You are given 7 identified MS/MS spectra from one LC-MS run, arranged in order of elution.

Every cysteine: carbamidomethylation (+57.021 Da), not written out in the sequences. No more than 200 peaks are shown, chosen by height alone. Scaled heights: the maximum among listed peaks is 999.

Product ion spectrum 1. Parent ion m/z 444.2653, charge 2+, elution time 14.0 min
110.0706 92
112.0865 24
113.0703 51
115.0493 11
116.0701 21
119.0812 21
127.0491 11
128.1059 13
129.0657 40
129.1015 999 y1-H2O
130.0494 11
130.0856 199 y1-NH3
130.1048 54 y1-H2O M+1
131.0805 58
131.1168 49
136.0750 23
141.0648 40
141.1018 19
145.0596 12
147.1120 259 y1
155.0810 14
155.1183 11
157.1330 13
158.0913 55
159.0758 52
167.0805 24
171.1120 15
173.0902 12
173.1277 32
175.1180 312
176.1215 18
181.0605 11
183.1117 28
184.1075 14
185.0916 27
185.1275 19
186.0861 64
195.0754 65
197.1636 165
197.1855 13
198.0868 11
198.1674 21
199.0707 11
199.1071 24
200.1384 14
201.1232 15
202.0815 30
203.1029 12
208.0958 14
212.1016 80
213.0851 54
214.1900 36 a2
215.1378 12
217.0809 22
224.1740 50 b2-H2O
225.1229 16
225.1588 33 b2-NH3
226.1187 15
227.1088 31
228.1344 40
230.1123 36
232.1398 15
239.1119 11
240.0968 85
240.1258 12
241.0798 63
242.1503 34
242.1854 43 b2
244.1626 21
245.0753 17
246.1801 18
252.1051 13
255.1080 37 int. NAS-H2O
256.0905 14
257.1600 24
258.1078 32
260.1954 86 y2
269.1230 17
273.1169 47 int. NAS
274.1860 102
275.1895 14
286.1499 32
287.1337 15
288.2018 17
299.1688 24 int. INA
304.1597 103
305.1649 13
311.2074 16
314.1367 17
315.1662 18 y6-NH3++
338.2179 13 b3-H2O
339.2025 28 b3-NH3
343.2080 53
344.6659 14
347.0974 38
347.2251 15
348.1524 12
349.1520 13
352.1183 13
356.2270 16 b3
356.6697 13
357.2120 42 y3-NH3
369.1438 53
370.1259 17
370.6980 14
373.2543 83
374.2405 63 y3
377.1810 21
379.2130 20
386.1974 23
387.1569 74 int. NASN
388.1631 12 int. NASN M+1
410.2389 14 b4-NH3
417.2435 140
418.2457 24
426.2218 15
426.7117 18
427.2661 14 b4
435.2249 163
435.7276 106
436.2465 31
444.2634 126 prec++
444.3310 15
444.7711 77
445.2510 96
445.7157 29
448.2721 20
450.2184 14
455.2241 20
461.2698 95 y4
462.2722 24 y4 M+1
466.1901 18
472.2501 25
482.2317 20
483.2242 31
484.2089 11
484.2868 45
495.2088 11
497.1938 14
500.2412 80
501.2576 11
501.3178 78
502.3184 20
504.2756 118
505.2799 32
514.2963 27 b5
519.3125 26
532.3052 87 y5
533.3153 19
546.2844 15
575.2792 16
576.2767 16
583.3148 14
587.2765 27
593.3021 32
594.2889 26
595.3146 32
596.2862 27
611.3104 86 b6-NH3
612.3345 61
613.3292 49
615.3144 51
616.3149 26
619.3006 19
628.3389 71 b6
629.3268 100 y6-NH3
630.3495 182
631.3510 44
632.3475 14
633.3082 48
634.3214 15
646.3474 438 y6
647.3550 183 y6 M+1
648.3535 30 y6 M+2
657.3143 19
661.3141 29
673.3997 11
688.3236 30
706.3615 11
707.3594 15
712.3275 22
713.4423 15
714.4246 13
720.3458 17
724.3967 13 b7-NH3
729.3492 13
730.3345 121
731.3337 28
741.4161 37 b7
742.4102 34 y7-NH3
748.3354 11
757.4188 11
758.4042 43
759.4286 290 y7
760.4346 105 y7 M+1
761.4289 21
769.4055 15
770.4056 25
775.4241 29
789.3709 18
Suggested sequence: KINASNLK (prob. 99%)
Modified residues: none
Molecular formula: C38H70N12O12
Intensity explained: 41%
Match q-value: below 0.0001
Stretches of unproven order: none

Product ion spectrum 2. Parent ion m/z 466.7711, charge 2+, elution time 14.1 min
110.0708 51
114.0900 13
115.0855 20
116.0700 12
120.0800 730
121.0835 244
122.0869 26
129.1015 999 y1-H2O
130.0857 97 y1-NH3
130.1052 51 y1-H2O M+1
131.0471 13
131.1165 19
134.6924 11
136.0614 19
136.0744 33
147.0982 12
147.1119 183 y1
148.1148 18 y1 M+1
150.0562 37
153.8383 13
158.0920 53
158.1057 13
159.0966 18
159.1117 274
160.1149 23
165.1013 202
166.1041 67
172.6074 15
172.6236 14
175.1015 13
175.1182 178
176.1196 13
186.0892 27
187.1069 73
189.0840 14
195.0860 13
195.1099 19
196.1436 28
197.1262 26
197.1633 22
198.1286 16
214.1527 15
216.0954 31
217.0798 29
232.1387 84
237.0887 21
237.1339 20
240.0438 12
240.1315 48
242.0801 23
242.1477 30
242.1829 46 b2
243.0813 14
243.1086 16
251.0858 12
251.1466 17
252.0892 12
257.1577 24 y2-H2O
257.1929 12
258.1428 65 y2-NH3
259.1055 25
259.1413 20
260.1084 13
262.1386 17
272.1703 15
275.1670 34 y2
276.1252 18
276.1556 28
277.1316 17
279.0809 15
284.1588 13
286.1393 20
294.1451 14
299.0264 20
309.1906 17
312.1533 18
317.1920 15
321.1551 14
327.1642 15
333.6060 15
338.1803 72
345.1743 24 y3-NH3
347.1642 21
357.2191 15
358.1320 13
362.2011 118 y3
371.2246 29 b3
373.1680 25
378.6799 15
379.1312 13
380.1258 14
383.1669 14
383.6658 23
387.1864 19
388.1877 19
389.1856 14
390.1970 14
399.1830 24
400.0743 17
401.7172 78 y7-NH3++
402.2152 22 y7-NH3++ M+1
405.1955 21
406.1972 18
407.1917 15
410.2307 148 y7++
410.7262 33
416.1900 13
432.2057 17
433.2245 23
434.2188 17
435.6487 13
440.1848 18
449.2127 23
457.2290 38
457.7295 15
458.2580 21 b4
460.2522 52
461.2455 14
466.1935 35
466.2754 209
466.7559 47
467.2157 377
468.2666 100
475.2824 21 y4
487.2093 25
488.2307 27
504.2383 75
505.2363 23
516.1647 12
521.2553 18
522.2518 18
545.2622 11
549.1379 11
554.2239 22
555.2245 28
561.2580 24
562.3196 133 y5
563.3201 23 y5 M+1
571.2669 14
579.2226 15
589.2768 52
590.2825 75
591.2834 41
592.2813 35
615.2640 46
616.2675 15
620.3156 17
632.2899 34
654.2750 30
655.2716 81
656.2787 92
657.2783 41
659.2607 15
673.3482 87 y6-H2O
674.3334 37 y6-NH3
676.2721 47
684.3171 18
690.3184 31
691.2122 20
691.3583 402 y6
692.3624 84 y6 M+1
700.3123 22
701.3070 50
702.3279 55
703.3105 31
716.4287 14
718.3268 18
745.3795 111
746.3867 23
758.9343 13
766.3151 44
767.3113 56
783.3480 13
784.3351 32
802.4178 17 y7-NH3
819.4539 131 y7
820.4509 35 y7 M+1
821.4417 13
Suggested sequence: IKESISQK (prob. 99%)
Modified residues: none
Molecular formula: C40H73N11O14
Intensity explained: 33%
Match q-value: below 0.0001
Stretches of unproven order: none

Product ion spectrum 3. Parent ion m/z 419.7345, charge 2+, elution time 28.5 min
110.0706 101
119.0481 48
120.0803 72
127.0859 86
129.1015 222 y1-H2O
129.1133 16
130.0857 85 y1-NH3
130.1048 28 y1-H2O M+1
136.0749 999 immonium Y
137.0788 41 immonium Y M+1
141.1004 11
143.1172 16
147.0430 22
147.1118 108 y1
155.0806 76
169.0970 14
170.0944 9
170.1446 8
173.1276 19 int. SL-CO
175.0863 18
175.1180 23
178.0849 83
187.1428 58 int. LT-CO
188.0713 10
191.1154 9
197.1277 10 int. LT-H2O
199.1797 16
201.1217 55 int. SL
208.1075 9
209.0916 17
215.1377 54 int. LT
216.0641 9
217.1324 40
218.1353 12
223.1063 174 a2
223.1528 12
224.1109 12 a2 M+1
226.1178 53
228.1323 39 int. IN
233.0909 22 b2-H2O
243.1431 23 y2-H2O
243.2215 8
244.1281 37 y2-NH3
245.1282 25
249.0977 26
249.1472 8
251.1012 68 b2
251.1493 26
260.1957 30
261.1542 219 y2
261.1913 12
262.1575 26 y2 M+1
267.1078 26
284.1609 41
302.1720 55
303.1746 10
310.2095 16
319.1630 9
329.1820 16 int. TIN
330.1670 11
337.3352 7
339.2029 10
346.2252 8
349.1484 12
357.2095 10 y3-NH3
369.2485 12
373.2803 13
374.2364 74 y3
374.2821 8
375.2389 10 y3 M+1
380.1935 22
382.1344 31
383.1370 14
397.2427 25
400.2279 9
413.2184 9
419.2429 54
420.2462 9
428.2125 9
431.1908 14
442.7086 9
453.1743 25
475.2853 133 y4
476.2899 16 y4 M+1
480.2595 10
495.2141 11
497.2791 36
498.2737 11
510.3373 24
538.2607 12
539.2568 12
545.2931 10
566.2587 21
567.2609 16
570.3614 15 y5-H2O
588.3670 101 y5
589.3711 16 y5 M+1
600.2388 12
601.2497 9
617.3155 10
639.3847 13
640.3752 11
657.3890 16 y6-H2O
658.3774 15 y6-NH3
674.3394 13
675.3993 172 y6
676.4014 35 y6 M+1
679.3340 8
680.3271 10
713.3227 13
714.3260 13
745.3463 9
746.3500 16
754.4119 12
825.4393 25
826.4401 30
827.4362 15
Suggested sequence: YSLTINK (prob. 99%)
Modified residues: none
Molecular formula: C38H63N9O12
Intensity explained: 62%
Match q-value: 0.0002
Stretches of unproven order: none

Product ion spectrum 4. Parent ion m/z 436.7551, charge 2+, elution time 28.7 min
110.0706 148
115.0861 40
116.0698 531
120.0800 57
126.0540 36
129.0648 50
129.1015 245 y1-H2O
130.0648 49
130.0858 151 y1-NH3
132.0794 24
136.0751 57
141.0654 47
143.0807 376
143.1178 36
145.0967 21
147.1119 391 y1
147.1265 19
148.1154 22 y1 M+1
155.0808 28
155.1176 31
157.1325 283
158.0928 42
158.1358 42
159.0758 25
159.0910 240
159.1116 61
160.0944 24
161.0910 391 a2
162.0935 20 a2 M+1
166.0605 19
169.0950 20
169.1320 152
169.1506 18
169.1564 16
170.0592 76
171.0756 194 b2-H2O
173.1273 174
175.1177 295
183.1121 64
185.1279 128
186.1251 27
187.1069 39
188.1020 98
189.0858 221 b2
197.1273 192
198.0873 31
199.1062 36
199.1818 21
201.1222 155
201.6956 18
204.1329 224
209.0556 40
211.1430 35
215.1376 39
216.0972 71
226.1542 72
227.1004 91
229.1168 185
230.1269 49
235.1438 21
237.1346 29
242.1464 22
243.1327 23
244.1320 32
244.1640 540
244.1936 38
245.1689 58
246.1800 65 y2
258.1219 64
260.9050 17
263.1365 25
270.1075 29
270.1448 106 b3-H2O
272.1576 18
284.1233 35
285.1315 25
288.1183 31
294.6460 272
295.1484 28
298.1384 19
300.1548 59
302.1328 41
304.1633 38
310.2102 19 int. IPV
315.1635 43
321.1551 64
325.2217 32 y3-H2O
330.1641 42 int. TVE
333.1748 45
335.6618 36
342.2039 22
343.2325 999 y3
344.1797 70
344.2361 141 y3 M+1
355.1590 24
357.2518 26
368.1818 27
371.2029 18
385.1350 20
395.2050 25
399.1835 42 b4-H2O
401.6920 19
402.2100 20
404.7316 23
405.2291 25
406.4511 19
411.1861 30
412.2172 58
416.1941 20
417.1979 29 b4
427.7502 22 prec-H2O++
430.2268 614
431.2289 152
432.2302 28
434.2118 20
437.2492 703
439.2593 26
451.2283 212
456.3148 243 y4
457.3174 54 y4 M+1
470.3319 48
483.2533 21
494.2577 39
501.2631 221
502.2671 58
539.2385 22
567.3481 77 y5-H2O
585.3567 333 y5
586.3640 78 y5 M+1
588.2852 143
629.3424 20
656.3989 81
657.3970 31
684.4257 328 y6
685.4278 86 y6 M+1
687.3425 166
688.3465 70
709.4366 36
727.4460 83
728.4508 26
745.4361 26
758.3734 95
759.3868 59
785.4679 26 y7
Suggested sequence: STVEIPVK (prob. 99%)
Modified residues: none
Molecular formula: C39H69N9O13
Intensity explained: 31%
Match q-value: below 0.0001
Stretches of unproven order: none

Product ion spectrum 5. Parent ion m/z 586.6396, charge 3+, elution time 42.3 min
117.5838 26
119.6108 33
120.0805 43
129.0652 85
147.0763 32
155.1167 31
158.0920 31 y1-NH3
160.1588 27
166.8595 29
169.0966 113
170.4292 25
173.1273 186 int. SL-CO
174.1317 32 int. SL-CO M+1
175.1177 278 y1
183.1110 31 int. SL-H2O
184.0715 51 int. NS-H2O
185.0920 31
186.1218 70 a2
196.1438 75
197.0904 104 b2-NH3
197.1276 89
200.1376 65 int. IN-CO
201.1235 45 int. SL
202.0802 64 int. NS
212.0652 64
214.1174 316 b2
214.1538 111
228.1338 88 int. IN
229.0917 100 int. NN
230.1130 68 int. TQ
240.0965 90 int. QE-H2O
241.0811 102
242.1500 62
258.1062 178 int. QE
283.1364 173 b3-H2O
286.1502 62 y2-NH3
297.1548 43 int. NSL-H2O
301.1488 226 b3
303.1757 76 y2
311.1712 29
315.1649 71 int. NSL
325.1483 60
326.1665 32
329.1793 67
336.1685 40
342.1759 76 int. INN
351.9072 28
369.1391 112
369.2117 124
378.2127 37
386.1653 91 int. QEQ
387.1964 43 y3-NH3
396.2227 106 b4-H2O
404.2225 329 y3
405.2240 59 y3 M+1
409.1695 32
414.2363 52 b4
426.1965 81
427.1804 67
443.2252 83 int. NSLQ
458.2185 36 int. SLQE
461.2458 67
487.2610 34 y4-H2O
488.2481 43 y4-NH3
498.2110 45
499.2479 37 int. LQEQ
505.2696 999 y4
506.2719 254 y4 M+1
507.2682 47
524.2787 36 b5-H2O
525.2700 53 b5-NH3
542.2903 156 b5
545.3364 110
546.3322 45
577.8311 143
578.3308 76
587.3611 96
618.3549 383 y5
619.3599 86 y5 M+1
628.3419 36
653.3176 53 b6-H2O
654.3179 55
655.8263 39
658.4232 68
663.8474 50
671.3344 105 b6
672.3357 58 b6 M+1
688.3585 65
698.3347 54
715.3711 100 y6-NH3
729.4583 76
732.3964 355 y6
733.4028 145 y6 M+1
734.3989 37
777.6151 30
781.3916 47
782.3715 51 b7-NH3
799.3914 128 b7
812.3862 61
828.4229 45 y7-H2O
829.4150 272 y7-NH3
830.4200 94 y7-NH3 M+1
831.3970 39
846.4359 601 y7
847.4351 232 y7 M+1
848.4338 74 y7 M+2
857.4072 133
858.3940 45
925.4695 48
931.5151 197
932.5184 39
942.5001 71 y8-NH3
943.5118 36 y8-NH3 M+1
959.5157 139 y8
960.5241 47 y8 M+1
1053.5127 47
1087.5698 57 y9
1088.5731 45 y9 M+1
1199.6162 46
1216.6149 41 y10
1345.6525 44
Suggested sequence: VNSLQEQINNLTTQR (prob. 99%)
Modified residues: none
Molecular formula: C72H124N24O27
Intensity explained: 70%
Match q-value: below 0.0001
Stretches of unproven order: V1-N2
Probable second peptide in the scan: QLSDAISIIGR/2 at m/z 586.83, with 242.1500 -> b2, 329.1793 -> b3, 545.3364 -> y5, 658.4232 -> y6, 729.4583 -> y7, 931.5151 -> y9

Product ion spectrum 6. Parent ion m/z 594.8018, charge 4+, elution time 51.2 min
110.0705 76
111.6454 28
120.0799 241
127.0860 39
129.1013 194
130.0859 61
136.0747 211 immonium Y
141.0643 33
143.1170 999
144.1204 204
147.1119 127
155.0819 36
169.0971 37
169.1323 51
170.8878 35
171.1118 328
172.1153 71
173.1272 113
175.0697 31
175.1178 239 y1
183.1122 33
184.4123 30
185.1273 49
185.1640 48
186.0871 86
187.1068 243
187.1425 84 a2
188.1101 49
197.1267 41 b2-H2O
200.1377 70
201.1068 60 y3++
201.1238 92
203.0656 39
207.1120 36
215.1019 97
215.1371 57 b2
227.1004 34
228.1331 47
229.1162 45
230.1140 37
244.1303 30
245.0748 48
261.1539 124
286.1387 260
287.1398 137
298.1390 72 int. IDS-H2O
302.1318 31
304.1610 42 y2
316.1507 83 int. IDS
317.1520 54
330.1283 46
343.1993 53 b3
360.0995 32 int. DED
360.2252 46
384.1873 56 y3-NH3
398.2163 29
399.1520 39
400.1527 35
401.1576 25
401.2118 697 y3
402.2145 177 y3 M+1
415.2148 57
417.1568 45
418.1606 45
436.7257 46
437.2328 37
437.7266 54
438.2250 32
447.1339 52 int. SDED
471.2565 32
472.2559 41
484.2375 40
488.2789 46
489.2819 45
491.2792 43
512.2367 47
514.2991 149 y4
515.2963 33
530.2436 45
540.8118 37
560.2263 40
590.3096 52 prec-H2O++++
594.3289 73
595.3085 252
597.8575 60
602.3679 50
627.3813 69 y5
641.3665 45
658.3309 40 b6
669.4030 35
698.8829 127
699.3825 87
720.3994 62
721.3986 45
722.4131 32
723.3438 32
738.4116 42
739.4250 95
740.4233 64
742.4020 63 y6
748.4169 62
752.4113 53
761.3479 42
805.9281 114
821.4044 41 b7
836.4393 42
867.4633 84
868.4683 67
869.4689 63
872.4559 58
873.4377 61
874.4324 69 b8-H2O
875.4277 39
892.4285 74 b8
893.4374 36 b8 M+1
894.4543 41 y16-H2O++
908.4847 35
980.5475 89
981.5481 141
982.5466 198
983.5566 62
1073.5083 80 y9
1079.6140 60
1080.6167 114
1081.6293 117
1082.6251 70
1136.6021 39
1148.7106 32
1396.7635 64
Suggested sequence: LTQIDSYAIANISDEDLIPER (prob. 99%)
Modified residues: none
Molecular formula: C103H166N26O38
Intensity explained: 25%
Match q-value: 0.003
Stretches of unproven order: L1-T2, I4-S6, I9-I12, S13-E15
Probable second peptide in the scan: GLDVDSLVIEHIQVNK/3 at m/z 593.65, with 147.1119 -> y1, 171.1118 -> b2, 261.1539 -> y2, 286.1387 -> b3, 360.2252 -> y3, 488.2789 -> y4, 867.4633 -> y7, 980.5475 -> y8, 1079.6140 -> y9

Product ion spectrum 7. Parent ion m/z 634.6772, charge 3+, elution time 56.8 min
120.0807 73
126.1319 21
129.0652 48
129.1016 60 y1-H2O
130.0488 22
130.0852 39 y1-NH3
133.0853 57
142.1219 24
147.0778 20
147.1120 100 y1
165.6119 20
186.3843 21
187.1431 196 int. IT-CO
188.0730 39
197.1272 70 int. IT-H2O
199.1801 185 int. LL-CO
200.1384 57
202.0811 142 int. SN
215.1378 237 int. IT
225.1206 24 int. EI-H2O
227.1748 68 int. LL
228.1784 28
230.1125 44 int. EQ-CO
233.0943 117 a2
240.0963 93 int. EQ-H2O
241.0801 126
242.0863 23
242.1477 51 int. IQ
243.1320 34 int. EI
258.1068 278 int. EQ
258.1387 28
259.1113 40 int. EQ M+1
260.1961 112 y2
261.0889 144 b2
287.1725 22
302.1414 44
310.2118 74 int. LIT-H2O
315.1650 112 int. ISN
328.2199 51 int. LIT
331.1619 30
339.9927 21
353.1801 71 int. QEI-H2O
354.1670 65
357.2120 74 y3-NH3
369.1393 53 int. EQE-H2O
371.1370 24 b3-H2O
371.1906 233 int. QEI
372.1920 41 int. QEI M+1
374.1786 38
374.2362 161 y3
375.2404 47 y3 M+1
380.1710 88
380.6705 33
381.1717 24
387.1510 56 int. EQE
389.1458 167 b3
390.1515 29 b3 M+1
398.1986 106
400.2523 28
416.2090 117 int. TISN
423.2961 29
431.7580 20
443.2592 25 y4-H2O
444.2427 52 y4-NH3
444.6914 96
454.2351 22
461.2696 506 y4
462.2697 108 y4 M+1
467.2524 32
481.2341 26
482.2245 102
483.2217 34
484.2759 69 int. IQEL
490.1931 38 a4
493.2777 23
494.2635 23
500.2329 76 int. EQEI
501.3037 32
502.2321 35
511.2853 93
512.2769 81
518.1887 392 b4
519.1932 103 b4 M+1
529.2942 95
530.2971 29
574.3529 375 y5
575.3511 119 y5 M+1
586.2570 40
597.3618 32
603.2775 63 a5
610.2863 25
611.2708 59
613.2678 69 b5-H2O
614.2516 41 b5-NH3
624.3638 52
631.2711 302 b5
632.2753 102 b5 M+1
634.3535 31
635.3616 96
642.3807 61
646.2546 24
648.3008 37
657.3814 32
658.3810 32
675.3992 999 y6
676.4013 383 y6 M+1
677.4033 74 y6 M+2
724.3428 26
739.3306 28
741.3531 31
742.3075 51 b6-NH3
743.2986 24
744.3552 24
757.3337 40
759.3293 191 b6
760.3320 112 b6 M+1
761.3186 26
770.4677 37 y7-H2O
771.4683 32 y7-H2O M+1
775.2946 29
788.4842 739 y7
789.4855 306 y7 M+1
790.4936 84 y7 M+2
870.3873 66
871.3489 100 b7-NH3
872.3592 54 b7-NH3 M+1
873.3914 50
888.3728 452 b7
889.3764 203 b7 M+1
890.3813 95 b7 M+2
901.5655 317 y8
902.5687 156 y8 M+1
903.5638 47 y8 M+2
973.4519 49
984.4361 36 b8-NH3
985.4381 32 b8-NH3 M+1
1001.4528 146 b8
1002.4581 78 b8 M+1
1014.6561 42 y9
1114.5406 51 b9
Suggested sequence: MEQEIQELLITISNIK (prob. 99%)
Modified residues: none
Molecular formula: C83H144N20O28S
Intensity explained: 79%
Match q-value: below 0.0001
Stretches of unproven order: M1-E2

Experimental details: Proteins were subjected to digestion with trypsin. MS/MS on Orbitrap Exploris 480, fragmentation by HCD.